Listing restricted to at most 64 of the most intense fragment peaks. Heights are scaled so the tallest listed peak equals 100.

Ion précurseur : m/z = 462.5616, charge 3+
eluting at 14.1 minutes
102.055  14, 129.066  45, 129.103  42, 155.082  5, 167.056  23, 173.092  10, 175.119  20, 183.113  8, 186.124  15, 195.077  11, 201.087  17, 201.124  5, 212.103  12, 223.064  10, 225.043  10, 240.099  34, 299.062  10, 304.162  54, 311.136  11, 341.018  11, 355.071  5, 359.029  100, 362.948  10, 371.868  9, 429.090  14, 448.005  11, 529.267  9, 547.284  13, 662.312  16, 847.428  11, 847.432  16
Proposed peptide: (pyro)-QQAEVGKDKDER - firm, 99%
Modified residues: cyclisation to pyroglutamate on the N-terminus
Elemental formula: C56H92N18O23
Share of listed intensity explained: 32%
Cleavages seen: 7 of 11
Protein match: Protein 4.1 (EPB41L2, A0A3Q2LMX0)
Location: 794-805
Protein's organism: Equus caballus
Observed mass: 1384.663 Da
Order taken from the database: Q1-Q2, E4-V5, G6-K7, K9-D10
Annotated peaks: y2 304.162, b2 240.099, y1 175.119, y5 662.312, imm(E) 102.055, y4 547.284, a2 212.103, y7 847.428, b3 311.136

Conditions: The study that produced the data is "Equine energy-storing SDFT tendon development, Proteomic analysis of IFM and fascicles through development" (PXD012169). Derived from Equus caballus. The sample: material: superficial digital flexor tendon interfascicular matrix; time: foetus (6-9 months gestation). Protein digestion was performed with trypsin. Which instrument? Q Exactive.